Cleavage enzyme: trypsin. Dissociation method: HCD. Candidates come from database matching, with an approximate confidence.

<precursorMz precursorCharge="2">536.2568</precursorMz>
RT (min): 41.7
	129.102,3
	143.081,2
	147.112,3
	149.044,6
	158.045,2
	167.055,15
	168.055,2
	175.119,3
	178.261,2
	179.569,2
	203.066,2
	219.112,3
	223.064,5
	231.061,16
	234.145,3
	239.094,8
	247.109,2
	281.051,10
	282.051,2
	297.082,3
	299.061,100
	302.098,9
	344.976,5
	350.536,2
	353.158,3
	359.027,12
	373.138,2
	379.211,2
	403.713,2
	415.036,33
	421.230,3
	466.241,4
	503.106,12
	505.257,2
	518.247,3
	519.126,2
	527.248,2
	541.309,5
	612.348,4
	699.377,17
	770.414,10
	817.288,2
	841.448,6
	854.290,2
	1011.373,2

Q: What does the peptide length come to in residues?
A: It contains 11 residues.

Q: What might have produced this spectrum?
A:
1. N[Deamidated]DAASAGHISK, very strong, 98%

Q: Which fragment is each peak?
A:
| m/z | ion |
|---|---|
| 699.377 | y(7) |
| 231.061 | b(2) |
| 770.414 | y(8) |
| 302.098 | b(3) |
| 841.448 | y(9) |
| 541.309 | y(5) |
| 612.348 | y(6) |
| 147.112 | y(1) |
| 234.145 | y(2) |
| 421.230 | y(9)(2+) |
| 129.102 | y(1)-H2O |
| 353.158 | SAGH internal |
| 373.138 | b(4) |
| 527.248 | parent-H2O(2+) |
| 203.066 | a(2) |
| 379.211 | AGHI internal |

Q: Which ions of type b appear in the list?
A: b2, b3 and b4.

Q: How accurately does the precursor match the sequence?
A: Referenced to the computed m/z of 536.2569, the error is -0.2 ppm.

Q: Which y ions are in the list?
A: y1, y2, y5, y6, y7, y8 and y9.

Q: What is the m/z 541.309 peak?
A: m/z 541.309 is y(5): the last 5 residues (GHISK), charge 1+.